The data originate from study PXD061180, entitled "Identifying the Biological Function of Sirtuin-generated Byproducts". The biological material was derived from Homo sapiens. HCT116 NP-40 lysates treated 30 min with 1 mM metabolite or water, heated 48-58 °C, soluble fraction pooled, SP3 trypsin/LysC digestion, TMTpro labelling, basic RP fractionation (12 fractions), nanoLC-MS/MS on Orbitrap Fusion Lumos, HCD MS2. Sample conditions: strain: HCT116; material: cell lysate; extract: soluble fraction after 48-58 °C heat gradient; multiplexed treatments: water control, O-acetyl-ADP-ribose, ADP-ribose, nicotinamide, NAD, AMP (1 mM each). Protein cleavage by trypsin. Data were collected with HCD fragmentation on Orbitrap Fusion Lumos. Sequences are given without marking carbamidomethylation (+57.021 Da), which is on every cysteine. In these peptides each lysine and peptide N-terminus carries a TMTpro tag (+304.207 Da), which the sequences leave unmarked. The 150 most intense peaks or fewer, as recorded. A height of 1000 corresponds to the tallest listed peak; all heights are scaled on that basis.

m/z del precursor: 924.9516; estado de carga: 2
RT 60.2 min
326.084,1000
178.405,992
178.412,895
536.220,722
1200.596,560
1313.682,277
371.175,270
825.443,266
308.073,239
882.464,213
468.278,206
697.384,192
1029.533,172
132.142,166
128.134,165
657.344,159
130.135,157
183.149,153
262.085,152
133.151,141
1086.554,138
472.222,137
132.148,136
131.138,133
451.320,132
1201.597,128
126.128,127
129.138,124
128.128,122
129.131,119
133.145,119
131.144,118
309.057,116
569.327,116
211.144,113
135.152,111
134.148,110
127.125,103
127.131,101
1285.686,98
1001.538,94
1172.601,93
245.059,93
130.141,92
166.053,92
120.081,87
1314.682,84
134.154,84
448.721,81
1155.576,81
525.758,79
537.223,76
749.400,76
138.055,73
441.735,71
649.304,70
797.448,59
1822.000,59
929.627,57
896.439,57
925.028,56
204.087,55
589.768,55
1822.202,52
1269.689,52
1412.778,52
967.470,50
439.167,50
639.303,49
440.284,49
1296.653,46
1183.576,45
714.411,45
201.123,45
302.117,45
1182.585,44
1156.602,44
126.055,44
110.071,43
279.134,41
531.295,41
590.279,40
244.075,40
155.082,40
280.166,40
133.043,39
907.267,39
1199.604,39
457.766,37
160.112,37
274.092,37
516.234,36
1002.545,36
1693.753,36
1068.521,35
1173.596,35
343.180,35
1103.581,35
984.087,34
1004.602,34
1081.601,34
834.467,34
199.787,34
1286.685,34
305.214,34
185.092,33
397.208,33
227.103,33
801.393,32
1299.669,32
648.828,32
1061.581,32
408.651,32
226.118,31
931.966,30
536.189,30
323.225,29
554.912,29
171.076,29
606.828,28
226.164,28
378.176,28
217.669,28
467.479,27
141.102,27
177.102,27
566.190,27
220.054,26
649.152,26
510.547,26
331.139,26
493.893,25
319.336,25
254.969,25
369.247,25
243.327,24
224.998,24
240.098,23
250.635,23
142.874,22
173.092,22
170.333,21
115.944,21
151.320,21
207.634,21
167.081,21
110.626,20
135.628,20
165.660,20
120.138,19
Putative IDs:
1. YTQQGFGNLPICM(ox) [0.99]
Molecular formula: C75[13C]7H126N18[15N]2O24S2 | Precursor mass error: +0.8 ppm | Intensity explained: 60% | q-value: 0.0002 | From protein: Monofunctional C1-tetrahydrofolate synthase, mitochondrial (MTHFD1L, Q6UB35) | Position in protein: 895-907 | Precursor neutral mass: 1847.889 Da | Specificity: one end was not made by the enzyme | Order not shown by the fragments: none
Matched peaks:
120.081,immonium F
126.128,reporter ion
127.125,reporter ion
127.131,reporter ion
128.128,reporter ion
128.134,reporter ion
129.131,reporter ion
129.138,reporter ion
130.135,reporter ion
130.141,reporter ion
131.138,reporter ion
131.144,reporter ion
132.142,reporter ion
132.148,reporter ion
133.043,immonium C(cam)
133.145,reporter ion
133.151,reporter ion
134.148,reporter ion
134.154,reporter ion
135.152,reporter ion
166.053,y(1)
183.149,int(LP-CO)
211.144,int(LP)
262.085,y(2)-CH4SO
305.214,cleaved tag
308.073,y(2)-H2O
326.084,y(2)
371.175,int(PIC)
439.167,y(3)
440.284,a(1)
468.278,b(1)
472.222,y(4)-CH4SO
536.220,y(4)
537.223,y(4) isotope
569.327,b(2)
649.304,y(5)
697.384,b(3)
797.448,a(4)
825.443,b(4)
882.464,b(5)
1001.538,a(6)
1002.545,a(6) isotope
1029.533,b(6)
1086.554,b(7)
1172.601,a(8)
1173.596,a(8) isotope
1182.585,b(8)-H2O
1183.576,b(8)-NH3
1200.596,b(8)
1201.597,b(8) isotope
1285.686,a(9)
1286.685,a(9) isotope
1296.653,b(9)-NH3
1313.682,b(9)
1314.682,b(9) isotope